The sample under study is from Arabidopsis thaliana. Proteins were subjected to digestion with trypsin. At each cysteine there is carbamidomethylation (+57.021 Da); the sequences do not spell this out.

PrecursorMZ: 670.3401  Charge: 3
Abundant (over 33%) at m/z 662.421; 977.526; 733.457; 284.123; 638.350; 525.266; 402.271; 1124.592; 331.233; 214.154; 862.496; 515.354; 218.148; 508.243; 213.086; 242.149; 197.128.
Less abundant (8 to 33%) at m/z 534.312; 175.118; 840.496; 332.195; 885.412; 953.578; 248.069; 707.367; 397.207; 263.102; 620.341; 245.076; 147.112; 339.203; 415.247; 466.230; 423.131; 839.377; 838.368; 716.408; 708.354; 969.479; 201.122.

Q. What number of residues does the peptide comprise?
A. 18 residues.

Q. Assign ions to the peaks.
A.
147.112 → y(1) +K
218.148 → y(2) +A
331.233 → y(3) +L
402.271 → y(4) +A
515.354 → y(5) +L
662.421 → y(6) +F
733.457 → y(7) +A
862.496 → y(8) +E
977.526 → y(9) +D
1124.592 → y(10) +F
242.149 → b(2) +QL
339.203 → b(3) +P
525.266 → b(5) +DA
638.350 → b(6) +L
885.412 → b(8) +SC
201.122 → y(2)-NH3
508.243 → b(5)-NH3
620.341 → b(6)-H2O
707.367 → b(7)-H2O
708.354 → b(7)-NH3
214.154 → a(2)
213.086 → int(PD)
245.076 → int(DE)
248.069 → int(SC)
263.102 → int(FD)
284.123 → int(PDA)
332.195 → int(AFL)
397.207 → int(LPDA)
423.131 → int(CFD)

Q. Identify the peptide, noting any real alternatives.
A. QLPDALSCFDEAFLALAK, 0.99

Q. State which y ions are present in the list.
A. y1, y2, y3, y4, y5, y6, y7, y8, y9 and y10.

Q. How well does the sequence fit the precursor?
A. Error +0.5 ppm vs. calculated m/z 670.3398.